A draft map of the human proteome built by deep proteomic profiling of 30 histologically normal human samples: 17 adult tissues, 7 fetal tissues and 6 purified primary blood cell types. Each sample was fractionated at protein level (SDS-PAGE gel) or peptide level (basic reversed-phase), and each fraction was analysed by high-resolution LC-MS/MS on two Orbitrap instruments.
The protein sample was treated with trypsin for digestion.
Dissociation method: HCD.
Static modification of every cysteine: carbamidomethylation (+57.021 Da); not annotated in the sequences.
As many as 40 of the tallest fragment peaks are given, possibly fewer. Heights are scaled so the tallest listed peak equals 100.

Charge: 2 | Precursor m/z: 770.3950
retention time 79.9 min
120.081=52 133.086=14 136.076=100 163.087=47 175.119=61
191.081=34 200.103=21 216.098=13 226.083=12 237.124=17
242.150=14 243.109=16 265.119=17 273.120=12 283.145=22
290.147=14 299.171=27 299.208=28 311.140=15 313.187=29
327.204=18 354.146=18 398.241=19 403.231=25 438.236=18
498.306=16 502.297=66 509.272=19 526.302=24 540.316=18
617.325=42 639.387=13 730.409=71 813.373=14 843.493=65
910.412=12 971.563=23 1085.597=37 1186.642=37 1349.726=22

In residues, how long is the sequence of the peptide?
12 residues.

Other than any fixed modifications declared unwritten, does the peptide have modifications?
Yes. To be listed: carbamylation on the N-terminus.

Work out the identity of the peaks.
175.119 y1+ +R, 290.147 y2+ +D, 403.231 y3+ +L, 502.297 y4+ +V, 617.325 y5+ +D, 730.409 y6+ +L, 843.493 y7+ +L, 971.563 y8+ +Q, 1085.597 y9+ +N, 1186.642 y10+ +T, 191.081 b1+ +[+43.0058]-F, 354.146 b2+ +Y, 273.120 y2-NH3+, 163.087 a1+, 216.098 internal-TN, 237.124 internal-YT-CO, 242.150 internal-QL, 243.109 internal-NQ, 265.119 internal-YT, 120.081 F immonium, 136.076 Y immonium

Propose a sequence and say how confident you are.
1) [+43.0058]-FYTNQLLDVLDR | 99%